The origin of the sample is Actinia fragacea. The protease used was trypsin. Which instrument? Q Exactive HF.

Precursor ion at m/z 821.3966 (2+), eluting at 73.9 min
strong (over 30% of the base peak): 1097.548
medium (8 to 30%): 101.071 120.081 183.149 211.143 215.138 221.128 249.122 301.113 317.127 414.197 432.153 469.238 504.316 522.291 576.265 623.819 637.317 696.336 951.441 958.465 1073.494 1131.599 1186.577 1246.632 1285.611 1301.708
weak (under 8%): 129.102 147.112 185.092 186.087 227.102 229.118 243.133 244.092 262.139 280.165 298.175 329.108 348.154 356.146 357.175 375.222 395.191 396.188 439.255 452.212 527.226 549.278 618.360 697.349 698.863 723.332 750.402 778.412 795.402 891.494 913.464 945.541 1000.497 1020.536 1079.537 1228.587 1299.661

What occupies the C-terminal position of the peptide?
It is lysine (K).

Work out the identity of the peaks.
1097.548 -> y(9), 301.113 -> int DQG, 1285.611 -> y(11), 522.291 -> y(4), 101.071 -> imm. Q, 414.197 -> b(4), 576.265 -> int PSYLD, 637.317 -> y(5), 120.081 -> imm. F, 432.153 -> int DQGM, 317.127 -> int QGM, 229.118 -> b(2), 750.402 -> y(6), 147.112 -> y(1), 549.278 -> y(9)(2+), 262.139 -> y(2), 527.226 -> b(5)-18, 723.332 -> int PSYLDF, 913.464 -> y(7), 1000.497 -> y(8), 348.154 -> int PSY, 129.102 -> y(1)-18, 396.188 -> b(4)-18, 1079.537 -> y(9)-18, 357.175 -> b(3), 1228.587 -> y(10), 375.222 -> y(3)

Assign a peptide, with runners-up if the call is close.
IDQGMPSYLDFLDK (prob. 99%)